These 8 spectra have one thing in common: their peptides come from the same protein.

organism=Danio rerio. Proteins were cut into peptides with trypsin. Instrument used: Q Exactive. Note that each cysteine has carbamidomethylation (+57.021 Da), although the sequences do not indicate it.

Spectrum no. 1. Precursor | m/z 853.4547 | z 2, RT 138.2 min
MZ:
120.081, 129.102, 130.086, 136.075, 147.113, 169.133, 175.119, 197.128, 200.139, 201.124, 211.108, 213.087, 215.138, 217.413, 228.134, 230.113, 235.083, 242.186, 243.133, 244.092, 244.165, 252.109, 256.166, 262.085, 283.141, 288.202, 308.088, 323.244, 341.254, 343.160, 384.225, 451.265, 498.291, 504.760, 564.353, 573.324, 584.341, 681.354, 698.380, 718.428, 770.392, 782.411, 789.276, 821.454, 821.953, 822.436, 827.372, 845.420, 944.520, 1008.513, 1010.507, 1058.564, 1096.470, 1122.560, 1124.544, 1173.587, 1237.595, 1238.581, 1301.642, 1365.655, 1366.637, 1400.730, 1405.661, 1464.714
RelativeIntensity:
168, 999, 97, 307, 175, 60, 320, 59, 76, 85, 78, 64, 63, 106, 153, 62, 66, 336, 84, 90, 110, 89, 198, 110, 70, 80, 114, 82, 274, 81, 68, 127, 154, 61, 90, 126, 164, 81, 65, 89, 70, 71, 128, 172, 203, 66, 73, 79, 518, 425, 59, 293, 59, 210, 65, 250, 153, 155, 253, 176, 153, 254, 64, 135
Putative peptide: LKVQDNPEAM[Oxidation]IYLR
Confidence in the match: high
Identified fragments:
* 944.520 = y(8)-CH4SO+
* 1008.513 = y(8)+
* 242.186 = b(2)+
* 175.119 = y(1)+
* 136.075 = imm Y
* 1058.564 = y(9)-CH4SO+
* 341.254 = b(3)+
* 1301.642 = y(11)-CH4SO+
* 1173.587 = y(10)-CH4SO+
* 1122.560 = y(9)+
* 821.953 = prec-CH4SO++ iso1
* 1365.655 = y(11)+
* 821.454 = prec-CH4SO++
* 584.341 = b(5)+
* 1237.595 = y(10)+
* 1464.714 = y(12)+
* 451.265 = y(3)+
* 564.353 = y(4)+
* 718.428 = y(6)-CH4SO+
* 323.244 = b(3)-H2O+
* 681.354 = b(6)-NH3+
* 343.160 = internal VQD
* 288.202 = y(2)+
* 782.411 = y(6)+
* 1124.544 = b(10)-H2O+
* 698.380 = b(6)+
* 504.760 = y(8)++

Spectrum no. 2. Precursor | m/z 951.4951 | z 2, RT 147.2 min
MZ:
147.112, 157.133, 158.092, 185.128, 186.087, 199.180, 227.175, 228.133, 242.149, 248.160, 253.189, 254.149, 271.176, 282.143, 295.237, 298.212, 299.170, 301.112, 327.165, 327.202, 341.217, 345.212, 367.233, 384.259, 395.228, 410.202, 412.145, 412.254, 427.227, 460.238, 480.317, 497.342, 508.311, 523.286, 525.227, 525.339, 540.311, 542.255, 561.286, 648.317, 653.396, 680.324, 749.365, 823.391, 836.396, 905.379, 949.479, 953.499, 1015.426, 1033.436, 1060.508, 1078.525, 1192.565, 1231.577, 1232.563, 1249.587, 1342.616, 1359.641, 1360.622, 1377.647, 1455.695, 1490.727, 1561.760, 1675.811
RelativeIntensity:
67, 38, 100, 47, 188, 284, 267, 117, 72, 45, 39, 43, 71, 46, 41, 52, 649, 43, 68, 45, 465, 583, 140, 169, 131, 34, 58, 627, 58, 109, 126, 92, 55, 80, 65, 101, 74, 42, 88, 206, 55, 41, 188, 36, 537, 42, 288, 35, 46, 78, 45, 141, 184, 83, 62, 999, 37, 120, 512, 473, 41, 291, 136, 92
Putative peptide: ILNALQGNEISTSTDPTK
Confidence in the match: high
Identified fragments:
* 1249.587 = y(12)+
* 299.170 = internal LNA
* 412.254 = b(4)+
* 345.212 = y(3)+
* 836.396 = y(8)+
* 1360.622 = y(13)-NH3+
* 1377.647 = y(13)+
* 341.217 = b(3)+
* 1490.727 = y(14)+
* 949.479 = y(9)+
* 199.180 = a(2)+
* 227.175 = b(2)+
* 648.317 = y(6)+
* 749.365 = y(7)+
* 186.087 = internal NA
* 1192.565 = y(11)+
* 384.259 = a(4)+
* 1078.525 = y(10)+
* 1561.760 = y(15)+
* 395.228 = b(4)-NH3+
* 1359.641 = y(13)-H2O+
* 228.133 = internal LN
* 460.238 = y(4)+
* 525.339 = b(5)+
* 158.092 = internal NA-CO
* 1675.811 = y(16)+
* 497.342 = a(5)+
* 561.286 = y(5)+
* 1231.577 = y(12)-H2O+
* 242.149 = internal LQ
* 147.112 = y(1)+
* 1232.563 = y(12)-NH3+
* 427.227 = internal NALQ
* 508.311 = b(5)-NH3+
* 653.396 = b(6)+
* 185.128 = internal AL
* 327.202 = y(3)-H2O+
* 1060.508 = y(10)-H2O+
* 248.160 = y(2)+
* 301.112 = internal GNE
* 680.324 = y(13)-H2O++
* 157.133 = internal AL-CO
* 953.499 = b(9)+

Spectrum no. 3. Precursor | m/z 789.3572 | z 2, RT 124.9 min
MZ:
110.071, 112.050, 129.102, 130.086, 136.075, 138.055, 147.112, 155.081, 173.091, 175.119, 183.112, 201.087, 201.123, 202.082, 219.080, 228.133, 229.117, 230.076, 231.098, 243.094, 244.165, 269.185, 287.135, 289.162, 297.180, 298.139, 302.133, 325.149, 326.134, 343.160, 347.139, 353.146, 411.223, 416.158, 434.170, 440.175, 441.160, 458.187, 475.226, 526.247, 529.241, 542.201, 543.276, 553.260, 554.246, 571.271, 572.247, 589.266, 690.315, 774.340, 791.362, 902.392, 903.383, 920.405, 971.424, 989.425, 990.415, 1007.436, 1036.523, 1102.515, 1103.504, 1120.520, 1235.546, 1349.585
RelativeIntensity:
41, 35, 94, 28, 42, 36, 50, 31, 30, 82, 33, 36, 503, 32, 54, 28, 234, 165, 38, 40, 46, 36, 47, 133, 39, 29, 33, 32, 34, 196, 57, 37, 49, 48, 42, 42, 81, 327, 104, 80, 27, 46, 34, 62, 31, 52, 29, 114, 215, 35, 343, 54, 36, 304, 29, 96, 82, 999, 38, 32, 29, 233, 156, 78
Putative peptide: DLNDLSETTNGENR
Confidence in the match: high
Identified fragments:
* 1007.436 = y(9)+
* 201.123 = a(2)+
* 791.362 = y(7)+
* 458.187 = b(4)+
* 920.405 = y(8)+
* 229.117 = b(2)+
* 1120.520 = y(10)+
* 690.315 = y(6)+
* 343.160 = b(3)+
* 230.076 = internal ND
* 1235.546 = y(11)+
* 289.162 = y(2)+
* 589.266 = y(5)+
* 475.226 = y(4)+
* 175.119 = y(1)+
* 990.415 = y(9)-NH3+
* 441.160 = b(4)-NH3+
* 1349.585 = y(12)+
* 553.260 = b(5)-H2O+
* 902.392 = y(8)-H2O+
* 571.271 = b(5)+
* 440.175 = b(4)-H2O+
* 231.098 = internal ET
* 903.383 = y(8)-NH3+
* 774.340 = y(7)-NH3+
* 326.134 = b(3)-NH3+
* 543.276 = a(5)+
* 202.082 = internal ND-CO
* 1102.515 = y(10)-H2O+
* 325.149 = b(3)-H2O+
* 554.246 = b(5)-NH3+
* 971.424 = b(9)-H2O+
* 228.133 = internal LN

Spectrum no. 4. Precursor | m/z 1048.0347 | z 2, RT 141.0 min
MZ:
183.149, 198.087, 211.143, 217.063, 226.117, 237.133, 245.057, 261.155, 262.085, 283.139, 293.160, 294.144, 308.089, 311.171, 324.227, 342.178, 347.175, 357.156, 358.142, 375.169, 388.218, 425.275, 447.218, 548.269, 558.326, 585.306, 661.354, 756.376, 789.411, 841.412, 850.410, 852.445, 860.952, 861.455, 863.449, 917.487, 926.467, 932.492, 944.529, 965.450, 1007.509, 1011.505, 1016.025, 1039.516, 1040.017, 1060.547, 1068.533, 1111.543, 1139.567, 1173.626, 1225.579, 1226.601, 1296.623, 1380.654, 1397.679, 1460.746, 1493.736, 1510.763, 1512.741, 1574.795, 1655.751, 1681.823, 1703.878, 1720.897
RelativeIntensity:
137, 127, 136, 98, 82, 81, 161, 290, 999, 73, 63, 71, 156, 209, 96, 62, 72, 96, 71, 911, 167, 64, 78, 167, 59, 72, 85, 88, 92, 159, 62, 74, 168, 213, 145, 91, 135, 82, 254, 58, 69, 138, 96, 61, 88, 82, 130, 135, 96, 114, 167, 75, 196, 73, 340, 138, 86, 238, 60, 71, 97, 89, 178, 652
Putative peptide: M[Oxidation]NLPILTANANHQLTADNK
Confidence in the match: high
Identified fragments:
* 262.085 = b(2)+
* 375.169 = b(3)+
* 1720.897 = y(16)+
* 1397.679 = y(13)+
* 261.155 = y(2)+
* 1510.763 = y(14)+
* 861.455 = y(16)++ iso1
* 311.171 = b(3)-CH4SO+
* 1296.623 = y(12)+
* 1703.878 = y(16)-NH3+
* 860.952 = y(16)++
* 548.269 = y(5)+
* 1225.579 = y(11)+
* 245.057 = b(2)-NH3+
* 183.149 = internal LP-CO
* 211.143 = internal LP
* 926.467 = y(8)+
* 1111.543 = y(10)+
* 198.087 = b(2)-CH4SO+
* 324.227 = internal LPI
* 357.156 = b(3)-H2O+
* 789.411 = y(7)+
* 917.487 = y(17)++
* 1040.017 = prec-NH3++ iso1
* 1493.736 = y(14)-NH3+
* 661.354 = y(6)+
* 447.218 = y(4)+
* 852.445 = y(16)-NH3++
* 1380.654 = y(13)-NH3+
* 347.175 = a(3)+
* 585.306 = b(5)+
* 358.142 = b(3)-NH3+
* 425.275 = internal PILT
* 1039.516 = prec-NH3++

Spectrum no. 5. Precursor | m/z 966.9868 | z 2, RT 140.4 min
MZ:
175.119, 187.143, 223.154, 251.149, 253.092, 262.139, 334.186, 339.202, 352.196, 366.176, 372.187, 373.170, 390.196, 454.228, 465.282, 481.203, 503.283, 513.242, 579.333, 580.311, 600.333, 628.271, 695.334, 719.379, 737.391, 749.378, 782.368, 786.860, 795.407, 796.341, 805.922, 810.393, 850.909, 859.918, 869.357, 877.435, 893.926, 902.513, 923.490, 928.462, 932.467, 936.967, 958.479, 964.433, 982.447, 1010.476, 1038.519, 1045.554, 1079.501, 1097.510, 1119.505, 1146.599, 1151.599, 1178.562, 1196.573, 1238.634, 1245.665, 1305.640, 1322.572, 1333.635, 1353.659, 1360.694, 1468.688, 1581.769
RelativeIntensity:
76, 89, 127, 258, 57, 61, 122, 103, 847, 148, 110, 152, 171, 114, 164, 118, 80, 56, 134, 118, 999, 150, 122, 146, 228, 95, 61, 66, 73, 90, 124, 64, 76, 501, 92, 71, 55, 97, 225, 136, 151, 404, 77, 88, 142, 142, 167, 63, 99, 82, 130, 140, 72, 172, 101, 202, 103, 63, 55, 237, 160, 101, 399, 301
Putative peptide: TLHLDDSIDSVHPIQDK
Confidence in the match: high
Identified fragments:
* 600.333 = y(5)+
* 352.196 = b(3)+
* 859.918 = y(15)++
* 1468.688 = y(13)+
* 1581.769 = y(14)+
* 251.149 = internal LH
* 1333.635 = b(12)+
* 737.391 = y(6)+
* 923.490 = y(8)+
* 1238.634 = y(11)+
* 1178.562 = b(11)-H2O+
* 390.196 = y(3)+
* 1038.519 = y(9)+
* 465.282 = b(4)+
* 1353.659 = y(12)+
* 373.170 = y(3)-NH3+
* 366.176 = internal HLD
* 719.379 = y(6)-H2O+
* 1010.476 = b(9)+
* 223.154 = internal LH-CO
* 334.186 = b(3)-H2O+
* 695.334 = b(6)+
* 481.203 = internal HLDD
* 580.311 = b(5)+
* 454.228 = internal PIQD
* 372.187 = y(3)-H2O+
* 339.202 = internal PIQ
* 1196.573 = b(11)+
* 1079.501 = b(10)-H2O+
* 187.143 = a(2)+
* 1097.510 = b(10)+
* 503.283 = y(4)+
* 958.479 = prec-NH3++
* 850.909 = y(15)-H2O++
* 1151.599 = y(10)+
* 877.435 = b(8)-H2O+
* 1305.640 = a(12)+
* 782.368 = b(7)+
* 262.139 = y(2)+
* 893.926 = b(16)++

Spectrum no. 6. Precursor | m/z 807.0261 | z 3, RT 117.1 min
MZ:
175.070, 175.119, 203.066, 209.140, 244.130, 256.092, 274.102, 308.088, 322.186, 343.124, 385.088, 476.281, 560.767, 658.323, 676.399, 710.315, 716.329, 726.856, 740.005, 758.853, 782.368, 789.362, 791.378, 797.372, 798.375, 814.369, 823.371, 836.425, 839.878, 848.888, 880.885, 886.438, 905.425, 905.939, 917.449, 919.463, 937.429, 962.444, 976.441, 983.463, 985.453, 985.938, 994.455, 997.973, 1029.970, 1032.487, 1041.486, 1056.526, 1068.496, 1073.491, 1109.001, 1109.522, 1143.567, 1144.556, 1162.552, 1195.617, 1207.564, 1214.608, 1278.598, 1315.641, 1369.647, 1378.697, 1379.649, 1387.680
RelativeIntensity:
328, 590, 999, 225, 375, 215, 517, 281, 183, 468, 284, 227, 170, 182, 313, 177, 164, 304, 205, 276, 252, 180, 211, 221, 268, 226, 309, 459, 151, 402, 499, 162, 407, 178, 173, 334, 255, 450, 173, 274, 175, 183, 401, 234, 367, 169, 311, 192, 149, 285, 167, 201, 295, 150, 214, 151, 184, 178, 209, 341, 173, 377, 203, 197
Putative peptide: SDASANLDEHTASHM[Oxidation]CSLSLTR
Confidence in the match: high
Identified fragments:
* 203.066 = b(2)+
* 175.119 = y(1)+
* 274.102 = b(3)+
* 880.885 = y(15)++
* 343.124 = b(4)-H2O+
* 836.425 = y(7)+
* 905.425 = y(16)-CH4SO++
* 848.888 = y(15)-CH4SO++
* 994.455 = y(17)++
* 1029.970 = y(18)++
* 1315.641 = y(12)-CH4SO+
* 919.463 = y(8)-CH4SO+
* 175.070 = a(2)+
* 676.399 = y(6)+
* 1041.486 = y(19)-CH4SO++
* 823.371 = y(14)++
* 726.856 = y(13)-CH4SO++
* 1073.491 = y(19)++
* 758.853 = y(13)++
* 983.463 = y(8)+
* 937.429 = y(16)++
* 997.973 = y(18)-CH4SO++
* 476.281 = y(4)+
* 814.369 = y(14)-H2O++
* 256.092 = b(3)-H2O+
* 791.378 = y(14)-CH4SO++
* 1278.598 = y(11)+
* 1379.649 = y(12)+
* 1056.526 = y(9)-CH4SO+
* 1207.564 = y(10)+
* 985.938 = y(17)-NH3++
* 985.453 = y(17)-H2O++
* 560.767 = y(9)++
* 1109.001 = y(20)++

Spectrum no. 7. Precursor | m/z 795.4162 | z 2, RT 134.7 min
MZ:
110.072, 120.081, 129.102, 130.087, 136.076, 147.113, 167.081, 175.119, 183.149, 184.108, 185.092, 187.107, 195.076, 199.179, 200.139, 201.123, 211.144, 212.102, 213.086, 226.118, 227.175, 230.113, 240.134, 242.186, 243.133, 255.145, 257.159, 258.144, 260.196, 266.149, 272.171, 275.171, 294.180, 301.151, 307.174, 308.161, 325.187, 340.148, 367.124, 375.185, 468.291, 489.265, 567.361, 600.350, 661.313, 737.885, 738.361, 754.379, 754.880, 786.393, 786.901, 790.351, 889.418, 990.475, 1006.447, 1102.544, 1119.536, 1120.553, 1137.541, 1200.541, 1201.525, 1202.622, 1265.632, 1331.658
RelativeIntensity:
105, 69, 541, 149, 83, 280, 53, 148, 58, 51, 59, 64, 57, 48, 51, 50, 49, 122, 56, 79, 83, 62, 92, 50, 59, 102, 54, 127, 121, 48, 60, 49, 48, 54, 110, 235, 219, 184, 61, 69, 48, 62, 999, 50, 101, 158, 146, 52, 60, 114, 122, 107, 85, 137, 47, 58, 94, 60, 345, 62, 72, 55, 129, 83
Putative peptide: NPLKFTVEGDNDIK
Confidence in the match: high
Identified fragments:
* 129.102 = y(1)-H2O+
* 1137.541 = y(10)+
* 147.113 = y(1)+
* 308.161 = b(3)-NH3+
* 325.187 = b(3)+
* 130.087 = y(1)-NH3+
* 990.475 = y(9)+
* 1265.632 = y(11)+
* 212.102 = b(2)+
* 786.901 = prec-NH3++
* 260.196 = y(2)+
* 307.174 = b(3)-H2O+
* 790.351 = y(7)+
* 661.313 = y(6)+
* 1119.536 = y(10)-H2O+
* 889.418 = y(8)+
* 120.081 = imm F
* 489.265 = y(4)+
* 195.076 = b(2)-NH3+
* 184.108 = a(2)+
* 242.186 = y(2)-H2O+
* 600.350 = b(5)+

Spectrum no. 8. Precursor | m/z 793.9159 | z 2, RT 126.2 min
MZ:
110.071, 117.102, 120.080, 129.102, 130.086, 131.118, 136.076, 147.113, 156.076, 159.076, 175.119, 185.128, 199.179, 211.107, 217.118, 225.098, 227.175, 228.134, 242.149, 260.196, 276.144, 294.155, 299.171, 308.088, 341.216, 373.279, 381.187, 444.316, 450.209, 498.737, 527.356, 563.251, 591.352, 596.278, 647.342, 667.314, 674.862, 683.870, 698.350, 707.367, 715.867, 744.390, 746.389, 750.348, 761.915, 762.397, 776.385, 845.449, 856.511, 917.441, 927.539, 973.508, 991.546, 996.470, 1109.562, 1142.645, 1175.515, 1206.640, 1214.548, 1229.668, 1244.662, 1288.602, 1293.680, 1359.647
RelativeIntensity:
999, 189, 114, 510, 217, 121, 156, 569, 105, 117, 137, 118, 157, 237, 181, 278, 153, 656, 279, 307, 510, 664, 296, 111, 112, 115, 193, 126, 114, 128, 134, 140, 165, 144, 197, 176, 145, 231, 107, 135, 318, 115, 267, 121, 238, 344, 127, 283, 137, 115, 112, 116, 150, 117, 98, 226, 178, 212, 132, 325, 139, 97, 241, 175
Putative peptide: GVHSSQATLDM[Oxidation]ALLK
Confidence in the match: high
Identified fragments:
* 110.071 = imm H
* 294.155 = b(3)+
* 147.113 = y(1)+
* 129.102 = a(2)+
* 276.144 = b(3)-H2O+
* 1229.668 = y(12)-CH4SO+
* 715.867 = y(13)++
* 260.196 = y(2)+
* 225.098 = internal HS
* 1293.680 = y(12)+
* 761.915 = prec-CH4SO++
* 683.870 = y(13)-CH4SO++
* 1142.645 = y(11)-CH4SO+
* 130.086 = y(1)-NH3+
* 1206.640 = y(11)+
* 647.342 = y(12)++
* 381.187 = b(4)+
* 667.314 = b(7)+
* 591.352 = y(5)+
* 199.179 = internal LL-CO
* 227.175 = internal LL
* 991.546 = y(9)+
* 596.278 = b(6)+
* 563.251 = b(11)-H2O++
* 856.511 = y(8)-CH4SO+
* 527.356 = y(5)-CH4SO+
* 1214.548 = b(12)+
* 498.737 = b(10)++
* 444.316 = y(4)+
* 750.348 = b(8)-H2O+
* 185.128 = internal AL
* 996.470 = b(10)+
* 373.279 = y(3)+
* 450.209 = b(5)-H2O+

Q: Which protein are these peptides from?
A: Apolipoprotein Bb, tandem duplicate 1 isoform X1 (apobb.1, A0A8M2B7H0).